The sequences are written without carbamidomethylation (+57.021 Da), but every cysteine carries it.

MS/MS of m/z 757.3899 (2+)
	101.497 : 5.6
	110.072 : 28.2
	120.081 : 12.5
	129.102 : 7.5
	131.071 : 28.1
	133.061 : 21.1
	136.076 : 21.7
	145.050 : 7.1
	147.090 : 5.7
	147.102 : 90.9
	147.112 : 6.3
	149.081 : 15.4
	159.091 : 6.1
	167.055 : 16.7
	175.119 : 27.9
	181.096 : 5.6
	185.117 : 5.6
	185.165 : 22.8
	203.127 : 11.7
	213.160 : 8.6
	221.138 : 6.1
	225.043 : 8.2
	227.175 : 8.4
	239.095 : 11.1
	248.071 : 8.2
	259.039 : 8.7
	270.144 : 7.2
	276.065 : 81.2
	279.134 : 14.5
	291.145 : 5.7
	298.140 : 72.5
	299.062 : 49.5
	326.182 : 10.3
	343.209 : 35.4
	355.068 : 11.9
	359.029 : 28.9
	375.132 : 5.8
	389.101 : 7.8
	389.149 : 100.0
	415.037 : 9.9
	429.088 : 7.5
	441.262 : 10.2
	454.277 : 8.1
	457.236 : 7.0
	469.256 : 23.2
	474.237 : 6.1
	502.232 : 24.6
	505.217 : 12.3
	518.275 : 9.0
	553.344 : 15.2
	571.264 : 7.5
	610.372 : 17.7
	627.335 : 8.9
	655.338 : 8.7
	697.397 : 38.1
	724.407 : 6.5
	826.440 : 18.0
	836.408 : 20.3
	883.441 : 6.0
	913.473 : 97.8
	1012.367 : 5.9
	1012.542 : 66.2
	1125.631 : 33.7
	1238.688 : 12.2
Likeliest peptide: DCLLVSESGPLPAR
Probability: 99%
Chemical formula: C64H108N18O22S; Explained intensity: 48%; Source protein: EF-hand domain-containing protein (CHLRE_02g141700v5, A0A2K3E450); Position in protein: 904-917; Species: Chlamydomonas reinhardtii; Residues the ladder does not order: D1-C2, P10-L11, P12-A13
Fragment ions: {"y1": 175.119, "y3": 343.209, "y5": 553.344, "y6": 610.372, "y7": 697.397, "y8": 826.440, "y9": 913.473, "y9^2": 457.236, "y10": 1012.542, "y11": 1125.631, "b2": 276.065, "b3": 389.149, "b4": 502.232, "y3-NH3": 326.182, "a2": 248.071, "a4": 474.237, "int LV-CO": 185.165, "int LV": 213.160, "int LL": 227.175}

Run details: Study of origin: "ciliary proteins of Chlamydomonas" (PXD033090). The sample material stems from Chlamydomonas reinhardtii. Conditions of this sample: strain: 21gr (CC-1690, mt+); genotype: wild type; material: cilia. The protease used was trypsin. The measurements used Q Exactive HF as the mass spectrometer and HCD for fragmentation.